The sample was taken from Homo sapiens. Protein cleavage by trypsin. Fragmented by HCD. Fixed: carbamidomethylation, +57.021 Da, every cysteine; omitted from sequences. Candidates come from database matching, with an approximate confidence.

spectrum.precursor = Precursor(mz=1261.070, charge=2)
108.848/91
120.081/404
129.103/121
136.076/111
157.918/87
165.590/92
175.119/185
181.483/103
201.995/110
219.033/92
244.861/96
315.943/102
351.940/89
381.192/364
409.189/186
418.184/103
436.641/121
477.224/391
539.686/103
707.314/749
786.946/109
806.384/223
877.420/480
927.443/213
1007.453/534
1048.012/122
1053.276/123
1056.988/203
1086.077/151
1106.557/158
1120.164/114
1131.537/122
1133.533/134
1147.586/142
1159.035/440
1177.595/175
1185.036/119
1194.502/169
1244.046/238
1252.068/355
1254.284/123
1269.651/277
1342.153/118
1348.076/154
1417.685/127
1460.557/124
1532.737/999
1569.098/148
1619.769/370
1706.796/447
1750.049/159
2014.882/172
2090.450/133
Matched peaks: 175.12 y1 +R | 477.22 y4 +MNG | 707.31 y6 +TE | 806.38 y7 +V | 877.42 y8 +A | 1106.56 y10 +TK | 1177.60 y11 +A | 1532.74 y14 +PEE | 1619.77 y15 +S | 1706.80 y16 +S | 927.44 y17²⁺ +F | 1007.45 y18²⁺ +C | 1056.99 y19²⁺ +V | 1159.04 y21²⁺ +GF | 409.19 b4 | 1417.69 y13-H2O | 381.19 a4 | 1252.07 prec-H2O²⁺ | 120.08 F immonium
Best candidate: GFGFVCFSSPEEATKAVTEMNGR [0.90]
Elemental formula: C109H165N29O36S2; Theoretical neutral mass: 2520.1413 Da; Intensity explained: 62%; Bonds covered: 14 of 22; Measured neutral mass: 2520.125 Da